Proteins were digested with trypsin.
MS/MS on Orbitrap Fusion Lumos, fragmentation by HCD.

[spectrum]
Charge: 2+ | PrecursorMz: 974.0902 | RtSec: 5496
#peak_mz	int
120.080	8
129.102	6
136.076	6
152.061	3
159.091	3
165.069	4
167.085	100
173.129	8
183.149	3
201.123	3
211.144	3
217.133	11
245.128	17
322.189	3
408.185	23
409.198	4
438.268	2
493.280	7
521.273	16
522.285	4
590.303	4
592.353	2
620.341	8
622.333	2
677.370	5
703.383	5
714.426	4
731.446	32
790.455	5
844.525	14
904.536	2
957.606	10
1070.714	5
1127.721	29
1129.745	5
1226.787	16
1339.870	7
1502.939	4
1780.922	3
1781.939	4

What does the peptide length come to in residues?
17 residues long.

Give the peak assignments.
y6 (731.446); y7 +L (844.525); y8 +L (957.606); y10 +GL (1127.721); y11 +V (1226.787); y12 +L (1339.870); y13 +Y (1502.939); b2 +TV (201.123); y1-H2O (129.102); y6-NH3 (714.426); b5-H2O (590.303); b6-H2O (703.383); a2 (173.129); internal PLLN (438.268); internal PFYL (521.273); internal PFYLV (620.341); internal PFYLVG (677.370); Imm-F (120.080); Imm-Y (136.076)

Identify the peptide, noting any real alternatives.
TVPFYLVGLLLPLLNFK
ID confidence: very high, 99%

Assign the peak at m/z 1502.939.
The peak at m/z 1502.939 is the ion y13, which here means the last 13 residues (YLVGLLLPLLNFK), charge 1+.

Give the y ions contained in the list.
y6, y7, y8, y10, y11, y12 and y13.

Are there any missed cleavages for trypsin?
No missed sites.

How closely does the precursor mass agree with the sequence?
Error in ppm: +0.7 (calculated m/z 974.0895).